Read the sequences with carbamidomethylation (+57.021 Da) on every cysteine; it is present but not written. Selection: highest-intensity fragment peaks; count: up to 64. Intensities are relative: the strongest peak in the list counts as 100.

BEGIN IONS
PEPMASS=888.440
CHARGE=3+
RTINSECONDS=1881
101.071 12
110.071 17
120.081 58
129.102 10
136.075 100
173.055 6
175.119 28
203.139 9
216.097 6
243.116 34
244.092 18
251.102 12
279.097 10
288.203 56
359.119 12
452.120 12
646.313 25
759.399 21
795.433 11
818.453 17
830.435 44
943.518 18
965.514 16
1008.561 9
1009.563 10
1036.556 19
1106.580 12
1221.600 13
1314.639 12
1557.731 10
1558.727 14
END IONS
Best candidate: LLRGYSQFAYDGADYIALNEDLR
Confidence: high
PTMs: none | Calculated monoisotopic mass: 2662.3027 Da | Backbone bonds with an ion: 12 of 22 | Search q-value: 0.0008 | Neutral mass: 2662.298 Da
Ion assignments: 101.071 [Imm-Q]; 120.081 [Imm-F]; 136.075 [Imm-Y]; 173.055 [int DG]; 175.119 [y1+]; 216.097 [int SQ]; 244.092 [int NE]; 251.102 [int YS]; 279.097 [int YD]; 288.203 [y2+]; 359.119 [int NED]; 646.313 [y5+]; 759.399 [y6+]; 818.453 [b7+]; 830.435 [y7+]; 943.518 [y8+]; 965.514 [b8+]; 1008.561 [a9+]; 1009.563 [a9+ isotope]; 1036.556 [b9+]; 1106.580 [y9+]; 1221.600 [y10+]; 1314.639 [b11+]; 1557.731 [b14+]; 1558.727 [b14+ isotope]

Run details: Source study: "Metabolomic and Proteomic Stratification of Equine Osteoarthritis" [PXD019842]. The sample was sourced from Equus caballus. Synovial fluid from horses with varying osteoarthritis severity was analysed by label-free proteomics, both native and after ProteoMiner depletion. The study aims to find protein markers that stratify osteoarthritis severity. Recorded for this sample: material: synovial fluid; extract: ProteoMiner depleted. Enzymatic digestion was performed using trypsin. Spectra were acquired on Q Exactive.